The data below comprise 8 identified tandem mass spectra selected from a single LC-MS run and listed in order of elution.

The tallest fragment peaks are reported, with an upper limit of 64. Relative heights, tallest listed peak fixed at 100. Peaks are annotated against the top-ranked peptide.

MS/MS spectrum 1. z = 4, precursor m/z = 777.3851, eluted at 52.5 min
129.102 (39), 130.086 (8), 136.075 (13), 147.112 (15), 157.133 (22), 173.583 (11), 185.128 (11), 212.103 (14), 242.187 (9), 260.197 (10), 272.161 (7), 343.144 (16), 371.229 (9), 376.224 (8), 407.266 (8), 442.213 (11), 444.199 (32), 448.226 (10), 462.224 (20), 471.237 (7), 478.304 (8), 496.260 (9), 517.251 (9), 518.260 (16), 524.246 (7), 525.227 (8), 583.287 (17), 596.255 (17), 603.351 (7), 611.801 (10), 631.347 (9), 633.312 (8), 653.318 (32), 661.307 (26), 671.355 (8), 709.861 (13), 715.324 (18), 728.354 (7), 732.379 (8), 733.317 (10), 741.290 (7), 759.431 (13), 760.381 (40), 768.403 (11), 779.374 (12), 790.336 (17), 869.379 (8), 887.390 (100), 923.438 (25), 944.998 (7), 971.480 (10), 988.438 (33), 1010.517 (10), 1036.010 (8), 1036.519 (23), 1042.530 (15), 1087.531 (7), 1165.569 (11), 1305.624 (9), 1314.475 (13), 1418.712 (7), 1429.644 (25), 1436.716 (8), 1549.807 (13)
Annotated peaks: 147.11 y1 +K, 376.22 y3 +TQ, 596.26 y5 +AC(+45.99), 733.32 y6 +H, 790.34 y7 +G, 887.39 y8 +P, 444.20 y8++, 988.44 y9 +T, 1429.64 y13, 715.32 y13++, 779.37 y14++ +K, 1036.01 y19++, 185.13 b2 +AL, 272.16 b3 +S, 524.25 b5 +DH, 661.31 b6 +H, 760.38 b7 +V, 923.44 b8 +Y, 462.22 b8++, 1036.52 b9 +L, 1165.57 b10 +E, 583.29 b10++, 611.80 b11++ +G, 1436.72 b13 +TL, 1549.81 b14 +L, 945.00 b17++ +KPN, 1010.52 b18++ +M, 129.10 y1-H2O, 130.09 y1-NH3, 869.38 y8-H2O, 1305.62 b12-H2O, 653.32 b12-H2O++, 1418.71 b13-H2O, 709.86 b13-H2O++, 157.13 a2, 633.31 a6, 732.38 a7, 212.10 int(PN), 242.19 int(LK), 343.14 int(PNM), 442.21 int(PNMV), 471.24 int(KPNM), 136.08 Y immonium
Suggested sequence: ALSDHHVYLEGTLLKPNMVTPGHAC(+45.99)TQK
Match confidence: 0.99
PTMs: methylthio (MMTS) blocking on C25
Molecular formula: C135H216N38O40S3
Precursor neutral mass: 3105.511 Da
Order not fixed by the main ion series: A1-L2, D4-H5, T12-L13, P16-N17, A24-C25, T26-Q27

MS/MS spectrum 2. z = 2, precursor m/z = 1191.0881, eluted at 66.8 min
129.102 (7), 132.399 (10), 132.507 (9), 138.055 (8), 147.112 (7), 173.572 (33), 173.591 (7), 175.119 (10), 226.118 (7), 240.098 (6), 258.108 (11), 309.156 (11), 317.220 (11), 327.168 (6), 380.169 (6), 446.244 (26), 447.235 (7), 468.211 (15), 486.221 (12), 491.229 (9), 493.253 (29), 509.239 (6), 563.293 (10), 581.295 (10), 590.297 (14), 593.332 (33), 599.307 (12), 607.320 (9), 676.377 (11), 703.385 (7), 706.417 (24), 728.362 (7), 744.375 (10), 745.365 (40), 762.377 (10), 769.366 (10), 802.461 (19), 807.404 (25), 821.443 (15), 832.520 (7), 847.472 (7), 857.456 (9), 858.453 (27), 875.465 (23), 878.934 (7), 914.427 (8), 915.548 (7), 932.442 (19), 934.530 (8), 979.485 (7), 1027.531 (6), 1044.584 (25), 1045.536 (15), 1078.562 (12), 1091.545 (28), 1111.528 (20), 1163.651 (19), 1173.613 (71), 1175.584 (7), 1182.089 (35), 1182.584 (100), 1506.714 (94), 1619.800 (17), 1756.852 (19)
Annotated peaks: 175.12 y1 +R, 446.24 y4 +AAE, 807.40 y7 +VFD, 1506.71 y14, 1619.80 y15 +L, 1756.85 y16 +H, 878.93 y16++, 1091.55 y20++, 875.47 b8, 509.24 b5-NH3, 607.32 b6-H2O, 744.38 b7-H2O, 745.37 b7-NH3, 857.46 b8-H2O, 858.45 b8-NH3, 1182.09 precursor-H2O++, 1182.58 precursor-NH3++, 226.12 int(PQ), 258.11 int(DAA), 309.16 int(PQT-H2O), 327.17 int(PQT), 563.29 int(PQTVH), 676.38 int(PQTVHL)
Suggested sequence: QAPQTVHLPSGETLDVFDAAER
Match confidence: 0.90
PTMs: none
Molecular formula: C103H161N29O36
Source protein: Cytoplasmic aconitate hydratase (Aco1, P28271)
Precursor neutral mass: 2380.162 Da
Order not fixed by the main ion series: Q1-A2, P3-V6, P9-D15, V16-D18, A19-E21

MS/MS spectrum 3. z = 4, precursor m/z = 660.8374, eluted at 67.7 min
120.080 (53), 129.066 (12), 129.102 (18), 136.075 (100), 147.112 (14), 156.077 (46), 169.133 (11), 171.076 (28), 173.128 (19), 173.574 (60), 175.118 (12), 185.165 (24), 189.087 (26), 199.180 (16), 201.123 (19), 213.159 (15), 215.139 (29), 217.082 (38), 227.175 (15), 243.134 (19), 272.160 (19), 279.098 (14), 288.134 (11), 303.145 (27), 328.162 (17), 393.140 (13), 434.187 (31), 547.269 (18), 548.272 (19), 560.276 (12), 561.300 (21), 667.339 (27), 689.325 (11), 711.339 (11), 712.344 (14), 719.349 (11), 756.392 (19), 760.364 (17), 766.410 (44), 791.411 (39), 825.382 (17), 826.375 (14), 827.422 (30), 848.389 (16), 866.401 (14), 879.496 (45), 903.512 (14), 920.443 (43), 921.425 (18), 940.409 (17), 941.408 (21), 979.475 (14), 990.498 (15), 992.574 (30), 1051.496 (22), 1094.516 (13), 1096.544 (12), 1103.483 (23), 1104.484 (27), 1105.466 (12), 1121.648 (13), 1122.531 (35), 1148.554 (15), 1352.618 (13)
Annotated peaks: 147.11 y1 +K, 756.39 y6, 827.42 y7 +A, 990.50 y8 +Y, 1148.55 y10 +GT, 243.13 b2 +IE, 866.40 b8, 979.48 b9 +I, 1122.53 b21++, 129.10 y1-H2O, 848.39 b8-H2O, 766.41 b15-H2O++, 215.14 a2, 120.08 F immonium, 136.08 Y immonium
Suggested sequence: IELNDGHSIPVLGFGTYATEEHLK
Match confidence: 0.90
PTMs: none
Molecular formula: C119H182N30O38
Source protein: Aldo-keto reductase family 1 member C18 (Akr1c18, Q8K023)
Precursor neutral mass: 2639.320 Da
Order not fixed by the main ion series: I1-E2, L3-S8, P10-F14, G15-T16, T19-E21, H22-L23
Likely also present: GAAGALLVYDITR/2 at m/z 660.37, with 129.07 b2, 175.12 y1, 328.16 b5, 667.34 y5, 879.50 y7, 992.57 y8

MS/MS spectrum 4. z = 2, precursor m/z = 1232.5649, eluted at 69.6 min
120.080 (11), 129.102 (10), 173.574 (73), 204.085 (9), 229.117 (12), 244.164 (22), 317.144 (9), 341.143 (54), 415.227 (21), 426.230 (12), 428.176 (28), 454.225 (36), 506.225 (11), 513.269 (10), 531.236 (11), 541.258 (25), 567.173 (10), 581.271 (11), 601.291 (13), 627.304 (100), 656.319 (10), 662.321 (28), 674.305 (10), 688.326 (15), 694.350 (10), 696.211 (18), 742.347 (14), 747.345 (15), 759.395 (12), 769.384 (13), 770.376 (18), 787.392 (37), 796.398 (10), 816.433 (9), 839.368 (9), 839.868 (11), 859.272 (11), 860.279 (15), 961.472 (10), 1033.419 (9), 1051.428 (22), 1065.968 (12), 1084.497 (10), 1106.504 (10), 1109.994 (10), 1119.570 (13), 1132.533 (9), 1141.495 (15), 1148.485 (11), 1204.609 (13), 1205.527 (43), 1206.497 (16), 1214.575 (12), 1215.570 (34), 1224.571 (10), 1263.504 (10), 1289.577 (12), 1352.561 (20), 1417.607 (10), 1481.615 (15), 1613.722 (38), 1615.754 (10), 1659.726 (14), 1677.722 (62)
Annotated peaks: 244.16 y2 +PK, 415.23 y4 +GN, 627.30 y6 +PD, 742.35 y7 +D, 1148.49 y11, 1205.53 y12 +G, 1352.56 y13 +F, 1481.62 y14 +E, 1677.72 y16 +PV, 839.37 y16++, 1065.97 y20++, 674.31 b6, 787.39 b7 +L, 129.10 y1-H2O, 1417.61 y14-CH4SO, 1613.72 y16-CH4SO, 1659.73 y16-H2O, 769.38 b7-H2O, 770.38 b7-NH3, 759.40 a7, 341.14 int(PDQ), 428.18 int(SPDQ), 454.23 int(PDQL), 120.08 F immonium, 839.87 y16++ iso1
Suggested sequence: FVSPDQLPVEFGGTM(+15.99)TDPDGNPK
Match confidence: 0.99
PTMs: oxidation on M15
Molecular formula: C108H162N26O38S
Source protein: SEC14-like protein 4 (Sec14l4, Q8R0F9)
Precursor neutral mass: 2463.115 Da
Order not fixed by the main ion series: F1-S3, P4-Q6, P8-V9, G13-T16, P18-D19, G20-N21, P22-K23

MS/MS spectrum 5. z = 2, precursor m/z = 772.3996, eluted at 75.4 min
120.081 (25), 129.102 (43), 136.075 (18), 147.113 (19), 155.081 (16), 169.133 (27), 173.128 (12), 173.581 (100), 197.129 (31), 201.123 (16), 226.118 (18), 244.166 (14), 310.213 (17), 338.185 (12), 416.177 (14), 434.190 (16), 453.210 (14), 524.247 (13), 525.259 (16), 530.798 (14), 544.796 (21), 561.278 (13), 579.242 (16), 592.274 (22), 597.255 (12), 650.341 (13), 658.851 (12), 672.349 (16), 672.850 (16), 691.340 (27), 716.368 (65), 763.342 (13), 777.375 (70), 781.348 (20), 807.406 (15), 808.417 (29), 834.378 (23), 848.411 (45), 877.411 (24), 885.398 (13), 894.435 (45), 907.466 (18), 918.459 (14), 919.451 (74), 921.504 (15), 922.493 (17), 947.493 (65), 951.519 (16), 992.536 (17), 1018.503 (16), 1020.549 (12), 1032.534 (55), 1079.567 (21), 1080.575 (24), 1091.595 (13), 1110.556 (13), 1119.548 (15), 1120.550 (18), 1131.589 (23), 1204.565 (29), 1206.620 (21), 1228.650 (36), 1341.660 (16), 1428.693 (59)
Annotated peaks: 147.11 y1 +K, 907.47 y8, 1020.55 y9 +L, 1091.60 y10 +A, 1206.62 y11 +D, 672.35 y12++ +H, 201.12 b2 +SL, 338.19 b3 +H, 453.21 b4 +D, 524.25 b5 +A, 885.40 b8 +LC(+45.99)V, 129.10 y1-H2O, 434.19 b8-H2O++, 173.13 a2, 672.85 y12++ iso1
Suggested sequence: SLHDALC(+45.99)VLAQTVK
Match confidence: 0.90
PTMs: methylthio (MMTS) blocking on C7
Molecular formula: C66H114N18O20S2
Source protein: T-complex protein 1 subunit beta (Cct2, P80314)
Precursor neutral mass: 1542.785 Da
Order not fixed by the main ion series: S1-L2, C7-V8, L9-V13

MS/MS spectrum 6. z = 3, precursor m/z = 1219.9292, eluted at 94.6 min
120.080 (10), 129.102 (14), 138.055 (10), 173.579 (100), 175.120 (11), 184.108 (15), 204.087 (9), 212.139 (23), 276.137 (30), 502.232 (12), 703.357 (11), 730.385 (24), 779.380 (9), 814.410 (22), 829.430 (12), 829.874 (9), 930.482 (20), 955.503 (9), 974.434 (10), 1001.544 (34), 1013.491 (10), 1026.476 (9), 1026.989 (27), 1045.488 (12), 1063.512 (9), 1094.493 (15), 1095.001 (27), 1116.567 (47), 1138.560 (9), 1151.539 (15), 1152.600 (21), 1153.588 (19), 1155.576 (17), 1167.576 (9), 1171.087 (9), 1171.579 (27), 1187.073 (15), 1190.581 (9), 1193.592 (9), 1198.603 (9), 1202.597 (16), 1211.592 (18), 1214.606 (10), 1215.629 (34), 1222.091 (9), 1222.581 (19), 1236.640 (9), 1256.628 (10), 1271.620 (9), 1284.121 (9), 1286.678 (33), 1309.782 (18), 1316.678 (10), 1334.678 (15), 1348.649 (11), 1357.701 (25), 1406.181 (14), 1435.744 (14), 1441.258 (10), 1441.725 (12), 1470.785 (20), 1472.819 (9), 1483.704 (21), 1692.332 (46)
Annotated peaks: 175.12 y1 +R, 730.39 y7, 930.48 y9 +TV, 1001.54 y10 +A, 1116.57 y11 +D, 1215.63 y12 +V, 1286.68 y13 +A, 1357.70 y14 +A, 1470.79 y15 +L, 1155.58 y24++, 276.14 b2 +M(+15.99)K, 502.23 b4 +PE, 1348.65 b12, 1094.49 b21++, 1222.09 b24++ +LAA, 1271.62 b25++ +V, 1198.60 y12-NH3, 212.14 b2-CH4SO, 1406.18 b28-H2O++, 120.08 F immonium, 1095.00 b21++ iso1
Suggested sequence: M(+15.99)KPEFESAAEVLHGDAESSGVLAAVDATVNEALAGR
Match confidence: 0.90
PTMs: oxidation on M1
Molecular formula: C155H249N43O57S
Source protein: Protein disulfide-isomerase A5 (Pdia5, Q921X9)
Precursor neutral mass: 3656.766 Da
Order not fixed by the main ion series: M1-K2, P3-E4, F5-L12, H13-V21, T28-V29, N30-G35

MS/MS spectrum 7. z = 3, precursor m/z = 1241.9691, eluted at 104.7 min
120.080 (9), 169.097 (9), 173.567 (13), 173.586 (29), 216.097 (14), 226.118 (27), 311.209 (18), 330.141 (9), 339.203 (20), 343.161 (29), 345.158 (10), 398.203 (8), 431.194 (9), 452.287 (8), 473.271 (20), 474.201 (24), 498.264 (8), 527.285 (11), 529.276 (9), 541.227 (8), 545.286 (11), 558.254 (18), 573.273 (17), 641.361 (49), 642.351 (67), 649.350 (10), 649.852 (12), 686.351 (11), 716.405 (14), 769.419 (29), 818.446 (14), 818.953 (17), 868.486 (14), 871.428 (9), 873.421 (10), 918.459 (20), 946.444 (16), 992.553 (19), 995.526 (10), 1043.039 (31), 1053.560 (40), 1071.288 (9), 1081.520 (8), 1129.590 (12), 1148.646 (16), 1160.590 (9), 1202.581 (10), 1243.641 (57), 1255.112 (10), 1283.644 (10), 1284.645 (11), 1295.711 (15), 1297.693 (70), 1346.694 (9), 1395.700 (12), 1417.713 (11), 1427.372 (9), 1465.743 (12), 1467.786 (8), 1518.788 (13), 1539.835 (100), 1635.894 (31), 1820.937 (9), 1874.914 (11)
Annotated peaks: 473.27 y4, 641.36 y6 +PA, 769.42 y8 +GA, 868.49 y9 +V, 1129.59 y12 +GGF, 1297.69 y14 +PA, 649.35 y14++, 1467.79 y16 +GL, 1635.89 y18 +PA, 818.45 y18++, 216.10 b2 +SQ, 330.14 b3 +N, 558.25 b5 +LD, 873.42 b8 +PFA, 527.29 y5-NH3, 1417.71 y30-NH3++, 541.23 b5-NH3, 226.12 int(PAG), 339.20 int(GLPA), 343.16 int(NLD), 398.20 int(APTQ), 431.19 int(DPFA), 529.28 int(PAGGFV), 120.08 F immonium, 649.85 y14++ iso1, 818.95 y18++ iso1
Suggested sequence: SQNLDPFADLSDLSSSLQGLPAGLPAGGFVGAPAPTQK
Match confidence: 0.90
PTMs: none
Molecular formula: C165H259N43O55
Source protein: Cyclin-G-associated kinase (Gak, Q99KY4)
Precursor neutral mass: 3722.885 Da
Order not fixed by the main ion series: S1-Q2, L4-D5, P6-A8, D9-L20, P21-A22, G23-L24, P25-A26, G27-F29, G31-A32, P33-A34, P35-K38

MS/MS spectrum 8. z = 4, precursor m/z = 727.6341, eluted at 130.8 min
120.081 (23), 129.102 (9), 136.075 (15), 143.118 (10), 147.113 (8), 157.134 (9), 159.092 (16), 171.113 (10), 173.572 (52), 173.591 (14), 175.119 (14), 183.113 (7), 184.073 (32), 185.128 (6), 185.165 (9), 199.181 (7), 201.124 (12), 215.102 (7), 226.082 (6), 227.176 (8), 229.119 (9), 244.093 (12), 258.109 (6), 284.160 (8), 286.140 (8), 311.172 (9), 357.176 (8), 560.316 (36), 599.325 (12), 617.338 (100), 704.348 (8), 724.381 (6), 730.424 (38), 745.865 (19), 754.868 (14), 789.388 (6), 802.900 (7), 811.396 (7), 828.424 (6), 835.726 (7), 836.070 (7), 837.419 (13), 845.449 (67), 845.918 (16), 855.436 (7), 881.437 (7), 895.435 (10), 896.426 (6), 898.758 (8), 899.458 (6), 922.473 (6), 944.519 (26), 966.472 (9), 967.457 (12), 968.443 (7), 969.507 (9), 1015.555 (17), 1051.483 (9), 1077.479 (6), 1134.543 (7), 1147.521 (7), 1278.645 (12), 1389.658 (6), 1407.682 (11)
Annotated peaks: 175.12 y1 +R, 560.32 y5, 617.34 y6 +G, 730.42 y7 +L, 845.45 y8 +D, 944.52 y9 +V, 1015.56 y10 +A, 244.09 b2 +EN, 357.18 b3 +I, 1278.65 b11, 1407.68 b12 +E, 704.35 b12++, 754.87 b13++ +T, 599.33 y6-H2O, 828.42 y8-NH3, 226.08 b2-H2O, 1389.66 b12-H2O, 745.87 b13-H2O++, 802.90 b14-NH3++, 845.92 b15-H2O++, 881.44 b16-H2O++, 143.12 int(AV-CO), 157.13 int(AL-CO), 171.11 int(AV), 183.11 int(IS-H2O), 185.13 int(AL), 199.18 int(IL-CO), 201.12 int(IS), 215.10 int(VD), 227.18 int(IL), 229.12 int(DI), 286.14 int(AVD)
Suggested sequence: ENISQDIDHILETLSALAVDLGGTNLR
Match confidence: 0.99
PTMs: none
Molecular formula: C124H207N35O45
Source protein: Bifunctional UDP-N-acetylglucosamine 2-epimerase/N-acetylmannosamine kinase (Gne, Q91WG8)
Precursor neutral mass: 2906.507 Da
Order not fixed by the main ion series: E1-N2, S4-L11, L14-L17, G23-L26

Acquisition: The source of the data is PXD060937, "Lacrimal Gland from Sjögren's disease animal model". Organism of origin: Mus musculus. The protease used was trypsin. Acquired on Orbitrap Fusion ETD with HCD.